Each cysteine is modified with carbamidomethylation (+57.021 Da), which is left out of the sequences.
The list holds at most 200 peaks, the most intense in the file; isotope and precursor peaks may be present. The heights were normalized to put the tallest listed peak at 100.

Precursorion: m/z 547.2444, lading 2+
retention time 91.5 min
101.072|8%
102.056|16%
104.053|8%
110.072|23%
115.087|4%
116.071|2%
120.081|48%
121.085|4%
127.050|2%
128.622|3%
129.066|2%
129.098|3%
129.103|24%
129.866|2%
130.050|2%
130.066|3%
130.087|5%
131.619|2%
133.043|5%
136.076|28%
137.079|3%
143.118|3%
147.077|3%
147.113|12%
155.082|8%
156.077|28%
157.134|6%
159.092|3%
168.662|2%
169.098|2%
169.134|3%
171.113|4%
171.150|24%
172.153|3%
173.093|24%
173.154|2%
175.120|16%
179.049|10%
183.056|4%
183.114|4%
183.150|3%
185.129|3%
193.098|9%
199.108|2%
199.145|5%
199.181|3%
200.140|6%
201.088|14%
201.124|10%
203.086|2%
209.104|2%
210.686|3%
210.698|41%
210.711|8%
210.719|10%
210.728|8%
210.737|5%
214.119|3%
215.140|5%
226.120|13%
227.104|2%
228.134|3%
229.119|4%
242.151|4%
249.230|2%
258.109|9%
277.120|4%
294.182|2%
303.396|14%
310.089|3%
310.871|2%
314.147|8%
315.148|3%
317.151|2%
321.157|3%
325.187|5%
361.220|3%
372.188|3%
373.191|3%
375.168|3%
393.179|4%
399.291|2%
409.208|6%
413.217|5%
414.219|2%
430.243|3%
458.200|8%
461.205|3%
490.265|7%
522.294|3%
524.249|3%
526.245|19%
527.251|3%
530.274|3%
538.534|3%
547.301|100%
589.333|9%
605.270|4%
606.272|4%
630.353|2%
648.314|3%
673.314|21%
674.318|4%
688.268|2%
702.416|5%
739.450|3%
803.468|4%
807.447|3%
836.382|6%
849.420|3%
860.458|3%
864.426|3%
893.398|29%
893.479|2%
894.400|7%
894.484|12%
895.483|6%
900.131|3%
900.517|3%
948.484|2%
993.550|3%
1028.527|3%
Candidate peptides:
  AEGYFGMYR 0.98
Molecular formula: C50H68N12O14S | Mass error: +4.0 ppm | Bonds covered: 5 of 8 | Protein: Mitochondrial glutamate carrier 2 (GC1, Q9VGF7) | Species: Drosophila melanogaster
Peak annotations: imm(F) 120.081, y7+ 893.398, imm(Y) 136.076, a2+ 173.093, y5+ 673.314, y4+ 526.245, y1+ 175.120, imm(E) 102.056, b2+ 201.088, b3+ 258.109, imm(M) 104.053, y7+ isotope 894.400, y6+ 836.382, imm(F) isotope 121.085, y5+ isotope 674.318, y4+ isotope 527.251, y2-NH3+ 321.157, imm(Y) isotope 137.079

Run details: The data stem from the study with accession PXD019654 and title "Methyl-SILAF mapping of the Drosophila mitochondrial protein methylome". Biological source: Drosophila melanogaster. The study maps mitochondrial protein methylation in Drosophila larvae using stable isotope labelling of amino acids in flies (methyl-SILAF) on holidic food. These runs appear to test whether folate species contribute methyl groups to proteins: larvae were fed heavy-labelled serine and total lysates were compared with a background run. The enzyme used for digestion was trypsin. Fragmentation mode: HCD.